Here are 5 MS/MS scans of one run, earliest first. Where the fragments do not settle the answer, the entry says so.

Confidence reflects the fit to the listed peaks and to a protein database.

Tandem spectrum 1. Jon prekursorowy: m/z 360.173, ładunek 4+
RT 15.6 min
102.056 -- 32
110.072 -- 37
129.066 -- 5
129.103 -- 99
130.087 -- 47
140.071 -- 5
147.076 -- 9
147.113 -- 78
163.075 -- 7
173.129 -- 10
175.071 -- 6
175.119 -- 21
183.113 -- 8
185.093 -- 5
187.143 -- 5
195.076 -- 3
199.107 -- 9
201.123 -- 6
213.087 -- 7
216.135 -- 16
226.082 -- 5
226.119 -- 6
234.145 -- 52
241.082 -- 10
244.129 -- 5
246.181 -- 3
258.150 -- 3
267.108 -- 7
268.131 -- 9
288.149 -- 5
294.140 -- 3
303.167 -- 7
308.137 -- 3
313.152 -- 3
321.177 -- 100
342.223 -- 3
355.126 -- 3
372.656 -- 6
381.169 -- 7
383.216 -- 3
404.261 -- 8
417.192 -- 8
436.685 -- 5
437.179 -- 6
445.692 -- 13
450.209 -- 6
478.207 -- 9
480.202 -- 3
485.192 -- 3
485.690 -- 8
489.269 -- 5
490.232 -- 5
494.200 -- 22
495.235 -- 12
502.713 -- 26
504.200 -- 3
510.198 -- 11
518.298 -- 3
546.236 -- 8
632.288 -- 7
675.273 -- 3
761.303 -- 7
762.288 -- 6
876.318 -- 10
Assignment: KN[+0.9840]NHHEENISSK (confidence 75%) / KNN[+0.9840]HHEENISSK (confidence 25%)
Measured neutral mass: 1436.663 Da
Peak identities (best match): imm E (102.056), imm H (110.072), y1-H2O (129.103), y1-NH3 (130.087), internal SS-CO (147.076), y1 (147.113), internal IS-CO (173.129), internal SS (175.071), internal IS-H2O (183.113), internal IS (201.123), a2 (216.135), b2-H2O (226.119), y2 (234.145), b2 (244.129), internal HE (267.108), y3-H2O (303.167), b5-NH3 2+ (308.137), y3 (321.177), b6-NH3 2+ (372.656), b6 2+ (381.169), b7-H2O 2+ (436.685), b7-NH3 2+ (437.179), b7 2+ (445.692), b4-NH3 (478.207), b8-NH3 2+ (494.200), b4 (495.235), b8 2+ (502.713), internal N[+0.9840]NHH (504.200), internal HEEN (510.198), b5 (632.288)

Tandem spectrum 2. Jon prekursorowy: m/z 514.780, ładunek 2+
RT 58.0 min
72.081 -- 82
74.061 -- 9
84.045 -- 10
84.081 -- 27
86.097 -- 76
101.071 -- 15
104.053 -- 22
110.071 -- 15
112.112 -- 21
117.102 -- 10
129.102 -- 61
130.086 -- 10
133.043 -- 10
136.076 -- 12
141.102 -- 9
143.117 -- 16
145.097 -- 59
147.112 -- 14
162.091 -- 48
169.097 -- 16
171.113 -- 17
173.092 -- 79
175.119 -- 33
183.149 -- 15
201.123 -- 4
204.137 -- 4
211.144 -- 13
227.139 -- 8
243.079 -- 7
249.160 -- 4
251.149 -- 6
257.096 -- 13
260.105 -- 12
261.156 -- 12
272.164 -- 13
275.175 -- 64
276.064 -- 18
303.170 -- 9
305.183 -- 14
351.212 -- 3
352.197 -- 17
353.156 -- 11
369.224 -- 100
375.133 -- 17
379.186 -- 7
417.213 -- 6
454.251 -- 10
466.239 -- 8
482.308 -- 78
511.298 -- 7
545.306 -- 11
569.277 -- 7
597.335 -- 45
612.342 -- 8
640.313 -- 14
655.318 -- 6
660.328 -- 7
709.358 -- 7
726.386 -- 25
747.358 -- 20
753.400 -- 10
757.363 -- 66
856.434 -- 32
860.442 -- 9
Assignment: [+26.0157]-LYNTHLNK (confidence 70%) / something else (confidence 30%)
Measured neutral mass: 1027.545 Da
Peak identities: imm T (74.061), imm K-NH3 (84.081), imm L/I (86.097), imm H (110.071), a1 (112.112), y1-H2O (129.102), y1-NH3 (130.086), imm Y (136.076), y1 (147.112), y2 (261.156), a2 (275.175), b2 (303.170), internal THL (352.197), internal NTH (353.156), b3 (417.213), internal NTHL (466.239), y4 (511.298), y5 (612.342), b5 (655.318), y6-NH3 (709.358), y6 (726.386)

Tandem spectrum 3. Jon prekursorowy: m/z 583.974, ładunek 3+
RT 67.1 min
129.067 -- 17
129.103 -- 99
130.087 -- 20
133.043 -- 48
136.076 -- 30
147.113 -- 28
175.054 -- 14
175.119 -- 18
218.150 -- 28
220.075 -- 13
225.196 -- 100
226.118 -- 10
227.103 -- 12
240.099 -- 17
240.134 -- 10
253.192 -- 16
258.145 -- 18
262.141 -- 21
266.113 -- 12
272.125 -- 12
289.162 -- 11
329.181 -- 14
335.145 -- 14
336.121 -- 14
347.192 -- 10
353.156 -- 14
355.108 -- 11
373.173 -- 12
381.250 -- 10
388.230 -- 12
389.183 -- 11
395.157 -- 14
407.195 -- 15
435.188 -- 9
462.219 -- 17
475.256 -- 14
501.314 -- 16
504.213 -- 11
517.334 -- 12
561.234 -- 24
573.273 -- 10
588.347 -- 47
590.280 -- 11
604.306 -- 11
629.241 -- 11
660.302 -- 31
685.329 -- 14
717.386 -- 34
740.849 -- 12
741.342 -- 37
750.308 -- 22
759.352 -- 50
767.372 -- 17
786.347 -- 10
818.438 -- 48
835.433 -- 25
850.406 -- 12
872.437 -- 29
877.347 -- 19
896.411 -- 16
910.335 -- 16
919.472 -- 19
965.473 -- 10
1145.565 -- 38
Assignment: [+26.0157]-LIQSHPESAEDLKEK (confidence 35%) / something else (confidence 65%)
Measured neutral mass: 1748.900 Da
Peak identities: y1-H2O (129.103), y1-NH3 (130.087), y1 (147.113), a2 (225.196), b2 (253.192), y2-H2O (258.145), internal IQS (329.181), internal QSH-H2O (335.145), internal QSH (353.156), b3 (381.250), y4 (517.334), internal PESAED (629.241), y12 2+ (685.329), y13-NH3 2+ (740.849), y8 (919.472), y10 (1145.565)

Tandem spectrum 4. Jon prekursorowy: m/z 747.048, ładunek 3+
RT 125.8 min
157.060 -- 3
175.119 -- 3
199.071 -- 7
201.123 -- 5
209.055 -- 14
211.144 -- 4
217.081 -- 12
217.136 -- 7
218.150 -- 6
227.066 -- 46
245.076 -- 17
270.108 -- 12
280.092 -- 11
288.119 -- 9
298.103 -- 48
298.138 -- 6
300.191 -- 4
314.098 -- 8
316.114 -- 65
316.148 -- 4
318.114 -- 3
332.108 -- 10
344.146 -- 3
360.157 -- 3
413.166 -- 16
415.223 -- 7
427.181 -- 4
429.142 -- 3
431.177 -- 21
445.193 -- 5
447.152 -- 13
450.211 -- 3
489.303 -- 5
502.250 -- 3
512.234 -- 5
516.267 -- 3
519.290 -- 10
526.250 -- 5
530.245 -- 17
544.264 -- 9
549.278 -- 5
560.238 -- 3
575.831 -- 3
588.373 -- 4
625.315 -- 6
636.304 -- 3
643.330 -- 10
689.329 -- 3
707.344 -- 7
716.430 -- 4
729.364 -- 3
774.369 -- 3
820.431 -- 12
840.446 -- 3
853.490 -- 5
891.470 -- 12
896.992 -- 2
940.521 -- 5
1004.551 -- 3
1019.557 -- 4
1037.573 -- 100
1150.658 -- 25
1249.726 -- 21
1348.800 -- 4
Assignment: [+42.0106]-DSAMIDDTVVIPSHQVSALAK (confidence 90%)
Molecular formula: C96H159N25O34S
Intensity explained: 72%
Measured neutral mass: 2238.122 Da
Order taken from the database: D1-S2, D6-T8, S17-L19, A20-K21
Peak identities: y2-NH3 (201.123), internal IP (211.144), a2 (217.081), y2 (218.150), b2-H2O (227.066), b2 (245.076), a3 (288.119), b3-H2O (298.103), internal DTV-H2O (298.138), internal TVV (300.191), internal DDT-H2O (314.098), b3 (316.114), internal DTV (316.148), internal DDT (332.108), internal IDD (344.146), internal MID (360.157), b4-H2O (429.142), internal DDTV (431.177), internal IDDT (445.193), b4 (447.152), internal PSHQ (450.211), y5 (489.303), y10 2+ (519.290), internal PSHQV (549.278), b5 (560.238), y11 2+ (575.831), y6 (588.373), y7 (716.430), y16 2+ (840.446), y8 (853.490), y17 2+ (896.992), y9 (940.521), y10-H2O (1019.557), y10 (1037.573), y11 (1150.658), y12 (1249.726), y13 (1348.800)

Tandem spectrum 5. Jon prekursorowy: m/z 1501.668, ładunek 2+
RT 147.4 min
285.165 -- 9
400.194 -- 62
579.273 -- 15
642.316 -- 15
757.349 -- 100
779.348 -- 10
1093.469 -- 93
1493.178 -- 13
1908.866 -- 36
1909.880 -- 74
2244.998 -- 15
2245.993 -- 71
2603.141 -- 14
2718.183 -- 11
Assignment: RQDLEDSLQAQ[+0.9840]QYFADANEAESWMR (confidence 30%) / RQDLEDSLQAQQ[+0.9840]YFADANEAESWMR (confidence 25%) / RQDLEDSLQ[+0.9840]AQQYFADANEAESWMR (confidence 20%) / RQDLEDSLQAQQYFADANEAESWMR selected as M+1 (confidence 5%) / something else (confidence 20%)
Measured neutral mass: 3001.321 Da
Peak identities (best match): b2 (285.165), b3 (400.194), y4 (579.273), b5 (642.316), b6 (757.349), y6 (779.348), y9 (1093.469), p-NH3 2+ (1493.178), b16 (1909.880), y19 (2245.993), y22 (2603.141), y23 (2718.183)

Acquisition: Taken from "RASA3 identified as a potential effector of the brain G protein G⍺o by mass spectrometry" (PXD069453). The biological material was derived from Mus musculus. Whole brain lysate pretreated with GDP or GTPγS; anti-Gαo or control IgG crosslinked-bead IP; short SDS-PAGE gel plug, in-gel trypsin digestion; nanoACQUITY UPLC C18, Q Exactive Plus DDA HCD. Protein digestion was performed with trypsin. Acquired on Q Exactive Plus.